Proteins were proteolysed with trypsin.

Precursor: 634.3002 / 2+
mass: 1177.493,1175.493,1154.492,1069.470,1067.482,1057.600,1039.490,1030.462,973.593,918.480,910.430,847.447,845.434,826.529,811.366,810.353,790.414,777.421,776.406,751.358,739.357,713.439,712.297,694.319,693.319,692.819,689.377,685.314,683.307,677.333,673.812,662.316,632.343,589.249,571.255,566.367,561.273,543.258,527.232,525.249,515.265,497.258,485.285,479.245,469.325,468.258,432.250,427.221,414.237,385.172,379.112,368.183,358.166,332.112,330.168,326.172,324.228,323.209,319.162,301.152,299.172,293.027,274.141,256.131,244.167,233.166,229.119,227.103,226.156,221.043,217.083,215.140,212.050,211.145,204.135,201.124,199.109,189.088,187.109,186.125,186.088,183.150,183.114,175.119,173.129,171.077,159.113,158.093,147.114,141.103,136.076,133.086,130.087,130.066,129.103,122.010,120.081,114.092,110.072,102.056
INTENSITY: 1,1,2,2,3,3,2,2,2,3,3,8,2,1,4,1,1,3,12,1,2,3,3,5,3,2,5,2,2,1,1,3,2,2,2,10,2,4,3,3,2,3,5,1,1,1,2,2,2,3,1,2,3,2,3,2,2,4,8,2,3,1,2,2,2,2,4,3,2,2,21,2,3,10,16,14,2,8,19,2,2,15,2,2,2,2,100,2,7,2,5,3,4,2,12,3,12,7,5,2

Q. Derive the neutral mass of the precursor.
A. M = (m/z − 1.00728) × 2 = 1266.586 Da.

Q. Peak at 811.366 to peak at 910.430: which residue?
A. The spacing of 99.064 matches valine (V), whose residue mass is 99.068.

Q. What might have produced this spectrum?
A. DIEVVMDDFGK
Chance of being right: 90%
Could also be: DIEVVMDFDGK (confidence 5%)
Two adjacent residues could be the other way round.

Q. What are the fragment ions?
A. [(102.056, "Imm-E"), (120.081, "Imm-F"), (129.103, "y1-H2O+"), (130.087, "y1-NH3+"), (147.114, "y1+"), (186.125, "y2-H2O+"), (187.109, "y2-NH3+"), (201.124, "a2+"), (204.135, "y2+"), (229.119, "b2+"), (330.168, "a3+"), (358.166, "b3+"), (712.297, "y6+"), (811.366, "y7+"), (910.430, "y8+"), (1039.490, "y9+")]